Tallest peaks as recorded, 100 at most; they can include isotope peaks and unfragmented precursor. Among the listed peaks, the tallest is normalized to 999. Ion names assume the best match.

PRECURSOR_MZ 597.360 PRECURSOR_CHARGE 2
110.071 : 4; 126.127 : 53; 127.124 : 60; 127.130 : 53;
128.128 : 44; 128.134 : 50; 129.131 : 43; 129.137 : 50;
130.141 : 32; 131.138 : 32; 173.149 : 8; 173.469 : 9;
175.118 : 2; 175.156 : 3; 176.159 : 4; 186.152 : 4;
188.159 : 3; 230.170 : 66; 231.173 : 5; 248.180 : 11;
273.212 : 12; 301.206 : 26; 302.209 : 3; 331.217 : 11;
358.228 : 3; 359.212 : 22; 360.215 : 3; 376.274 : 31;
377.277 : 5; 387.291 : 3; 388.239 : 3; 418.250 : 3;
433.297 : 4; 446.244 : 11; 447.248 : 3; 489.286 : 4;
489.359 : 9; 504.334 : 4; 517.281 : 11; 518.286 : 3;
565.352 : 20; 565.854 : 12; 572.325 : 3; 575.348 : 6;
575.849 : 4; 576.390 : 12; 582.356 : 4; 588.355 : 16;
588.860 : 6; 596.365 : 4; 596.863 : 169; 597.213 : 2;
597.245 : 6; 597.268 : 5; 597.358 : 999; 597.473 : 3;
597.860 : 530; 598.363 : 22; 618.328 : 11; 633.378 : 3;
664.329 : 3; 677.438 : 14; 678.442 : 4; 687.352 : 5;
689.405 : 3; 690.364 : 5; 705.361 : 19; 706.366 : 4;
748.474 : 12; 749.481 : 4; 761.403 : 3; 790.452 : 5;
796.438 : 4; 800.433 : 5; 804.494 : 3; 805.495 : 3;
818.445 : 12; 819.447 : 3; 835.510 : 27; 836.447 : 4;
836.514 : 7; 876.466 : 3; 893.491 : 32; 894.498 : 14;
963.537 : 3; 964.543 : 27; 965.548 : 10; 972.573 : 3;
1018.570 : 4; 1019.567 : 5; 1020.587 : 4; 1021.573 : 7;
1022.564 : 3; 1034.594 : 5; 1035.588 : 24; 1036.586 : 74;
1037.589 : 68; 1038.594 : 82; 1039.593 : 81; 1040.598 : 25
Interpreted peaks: 376.274 [y1] | 489.359 [y2] | 576.390 [y3] | 677.438 [y4] | 748.474 [y5] | 835.510 [y6] | 359.212 [b1] | 446.244 [b2] | 517.281 [b3] | 618.328 [b4] | 705.361 [b5] | 818.445 [b6] | 687.352 [b5-H2O] | 800.433 [b6-H2O] | 331.217 [a1] | 489.286 [a3] | 790.452 [a6] | 588.355 [prec-H2O(2+)] | 597.358 [prec(2+)] | 230.170 [cleaved tag] | 126.127 [reporter ion] | 127.124 [reporter ion] | 127.130 [reporter ion] | 128.128 [reporter ion] | 128.134 [reporter ion] | 129.131 [reporter ion] | 129.137 [reporter ion] | 130.141 [reporter ion] | 131.138 [reporter ion] | 231.173 [cleaved tag iso1] | 360.215 [b1 iso1] | 377.277 [y1 iso1] | 447.248 [b2 iso1] | 518.286 [b3 iso1] | 588.860 [prec-H2O(2+) iso1] | 597.860 [prec(2+) iso1] | 598.363 [prec(2+) iso2] | 678.442 [y4 iso1] | 706.366 [b5 iso1] | 749.481 [y5 iso1] | 819.447 [b6 iso1] | 836.514 [y6 iso1]
Sequence: (+229.16)-ESATSIK(+229.16)
Certainty: 0.99
Elemental formula: C46[13C]8H94N10[15N]2O17
Monoisotopic mass: 1192.7069 Da
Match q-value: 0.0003
Species: Chaetomium thermophilum
Neutral mass: 1192.705 Da
Residues the ladder does not order: none

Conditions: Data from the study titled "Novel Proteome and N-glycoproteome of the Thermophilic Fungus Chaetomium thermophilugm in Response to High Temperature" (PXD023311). Sample organism: Thermochaetoides thermophila. Recorded for this sample: strain: CGMCC 3.17990; material: mycelium; medium: CCM medium; time: 3 days growth; temperature: 30, 50 and 55 °C mixed in one TMT set; fraction: 17. The proteins had been digested by trypsin. Spectra were acquired by HCD fragmentation; the instrument was Q Exactive Plus.